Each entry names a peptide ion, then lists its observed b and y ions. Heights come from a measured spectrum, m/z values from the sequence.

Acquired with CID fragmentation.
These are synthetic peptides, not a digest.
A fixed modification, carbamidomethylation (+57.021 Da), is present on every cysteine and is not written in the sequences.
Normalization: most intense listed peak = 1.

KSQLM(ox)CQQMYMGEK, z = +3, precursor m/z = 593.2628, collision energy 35
627.281 [1.00] [y(5)+]
758.321 [0.87] [y(6)+]
510.734 [0.82] [b(8)++]
661.256 [0.65] [y(10)++]
576.254 [0.65] [b(9)++]
886.380 [0.47] [y(7)+]
333.177 [0.41] [y(3)+]
457.277 [0.41] [b(4)+]
816.338 [0.36] [b(13)++]
464.217 [0.36] [y(4)+]
717.798 [0.29] [y(11)++]
604.312 [0.27] [b(5)+]
446.704 [0.22] [b(7)++]
657.786 [0.19] [b(10)++]
723.306 [0.19] [b(11)++]
764.343 [0.17] [b(6)+]
892.402 [0.13] [b(7)+]
344.193 [0.11] [b(3)+]
825.343 [0.11] [y(13)++]
443.694 [0.10] [y(7)++]
781.827 [0.08] [y(12)++]
216.134 [0.07] [b(2)+]
302.660 [0.07] [b(5)++]
1020.460 [0.06] [b(8)+]
379.664 [0.06] [y(6)++]
382.675 [0.06] [b(6)++]
751.817 [0.05] [b(12)++]
1014.438 [0.05] [y(8)+]
276.155 [0.04] [y(2)+]
587.738 [0.04] [y(9)++]
314.144 [0.03] [y(5)++]
1174.469 [0.02] [y(9)+]
1151.501 [0.01] [b(9)+]
232.612 [0.01] [y(4)++]
1314.564 [0.01] [b(10)+]
229.142 [0.01] [b(4)++]
1502.626 [0.01] [b(12)+]

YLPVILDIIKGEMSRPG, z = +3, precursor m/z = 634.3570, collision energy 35
812.958 [1.00] [y(15)++]
277.155 [0.07] [b(2)+]
544.300 [0.05] [y(10)++]
613.381 [0.04] [b(11)++]
714.898 [0.04] [y(13)++]
601.814 [0.03] [y(11)++]
547.266 [0.03] [y(5)+]
658.356 [0.03] [y(12)++]
864.990 [0.03] [b(15)++]
431.216 [0.02] [y(8)++]
764.432 [0.02] [y(14)++]
586.360 [0.02] [b(5)+]
733.330 [0.02] [y(7)+]
677.903 [0.02] [b(12)++]
416.225 [0.01] [y(4)+]
699.444 [0.01] [b(6)+]
743.423 [0.01] [b(13)++]
1040.639 [0.01] [b(9)+]
584.871 [0.01] [b(10)++]
473.276 [0.01] [b(4)+]
869.500 [0.01] [y(16)++]
487.758 [0.01] [y(9)++]
913.516 [0.01] [b(16)++]
676.308 [0.01] [y(6)+]
927.555 [0.01] [b(8)+]
329.193 [0.01] [y(3)+]
374.207 [0.01] [b(3)+]
974.509 [0.01] [y(9)+]
1354.798 [0.01] [b(12)+]
1168.734 [0.01] [b(10)+]
861.425 [0.01] [y(8)+]
367.169 [0.01] [y(7)++]
1202.620 [0.01] [y(11)+]
1225.755 [0.01] [b(11)+]

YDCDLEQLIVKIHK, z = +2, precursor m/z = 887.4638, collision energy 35
748.419 [1.00] [y(12)++]
814.411 [0.57] [b(13)++]
1490.756 [0.44] [b(12)+]
737.503 [0.37] [y(6)+]
624.419 [0.35] [y(5)+]
1107.688 [0.34] [y(9)+]
525.351 [0.34] [y(4)+]
978.646 [0.27] [y(8)+]
1150.509 [0.26] [b(9)+]
850.587 [0.26] [y(7)+]
1249.577 [0.24] [b(10)+]
1037.424 [0.23] [b(8)+]
1220.772 [0.22] [y(10)+]
397.256 [0.17] [y(3)+]
796.282 [0.15] [b(6)+]
554.155 [0.15] [b(4)+]
554.348 [0.15] [y(9)++]
805.932 [0.12] [y(13)++]
610.890 [0.12] [y(10)++]
667.239 [0.11] [b(5)+]
284.172 [0.10] [y(2)+]
1335.799 [0.09] [y(11)+]
924.340 [0.09] [b(7)+]
1627.815 [0.08] [b(13)+]
668.403 [0.07] [y(11)++]
439.128 [0.05] [b(3)+]
1377.672 [0.05] [b(11)+]
745.882 [0.03] [b(12)++]
279.098 [0.02] [b(2)+]
489.827 [0.01] [y(8)++]
1495.830 [0.01] [y(12)+]
689.340 [0.01] [b(11)++]
1610.857 [0.01] [y(13)+]

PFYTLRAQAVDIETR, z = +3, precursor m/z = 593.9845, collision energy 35
768.412 [1.00] [y(13)++]
686.881 [0.23] [y(12)++]
245.128 [0.17] [b(2)+]
631.830 [0.16] [b(11)++]
276.167 [0.14] [y(2)+]
633.320 [0.13] [y(5)+]
518.293 [0.13] [y(4)+]
524.782 [0.08] [b(9)++]
636.357 [0.08] [y(11)++]
574.317 [0.08] [b(10)++]
579.815 [0.07] [y(10)++]
408.192 [0.06] [b(3)+]
509.239 [0.06] [b(4)+]
803.417 [0.06] [b(14)++]
803.426 [0.06] [y(7)+]
732.389 [0.05] [y(6)+]
688.372 [0.05] [b(12)++]
752.893 [0.05] [b(13)++]
489.264 [0.03] [b(8)++]
405.209 [0.03] [y(3)+]
389.716 [0.02] [b(6)++]
1048.557 [0.02] [b(9)+]
778.425 [0.02] [b(6)+]
622.324 [0.02] [b(5)+]
1002.521 [0.02] [y(9)+]
977.520 [0.01] [b(8)+]
501.764 [0.01] [y(9)++]
1147.626 [0.01] [b(10)+]
1262.653 [0.01] [b(11)+]
425.235 [0.01] [b(7)++]
849.462 [0.01] [b(7)+]
466.246 [0.01] [y(8)++]
931.484 [0.01] [y(8)+]
402.217 [0.01] [y(7)++]
366.698 [0.01] [y(6)++]
175.119 [0.01] [y(1)+]
317.164 [0.01] [y(5)++]
203.108 [0.01] [y(3)++]
1375.737 [0.01] [b(12)+]

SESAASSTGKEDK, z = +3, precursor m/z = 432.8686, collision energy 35
540.762 [1.00] [y(11)++]
217.082 [0.15] [b(2)+]
461.727 [0.06] [y(9)++]
497.246 [0.05] [y(10)++]
262.140 [0.02] [y(2)+]
304.114 [0.02] [b(3)+]
605.283 [0.02] [y(12)++]
426.209 [0.01] [y(8)++]
518.233 [0.01] [b(11)++]
576.299 [0.01] [y(5)+]
375.151 [0.01] [b(4)+]
147.113 [0.01] [y(1)+]
575.747 [0.01] [b(12)++]
382.693 [0.01] [y(7)++]
391.182 [0.01] [y(3)+]
533.220 [0.01] [b(6)+]
339.177 [0.01] [y(6)++]
519.277 [0.01] [y(4)+]
620.252 [0.01] [b(7)+]
446.188 [0.01] [b(5)+]
764.378 [0.01] [y(7)+]
851.411 [0.01] [y(8)+]
453.712 [0.01] [b(10)++]
677.346 [0.01] [y(6)+]
922.448 [0.01] [y(9)+]
260.142 [0.01] [y(4)++]
721.300 [0.01] [b(8)+]
906.416 [0.01] [b(10)+]
778.321 [0.01] [b(9)+]
196.095 [0.01] [y(3)++]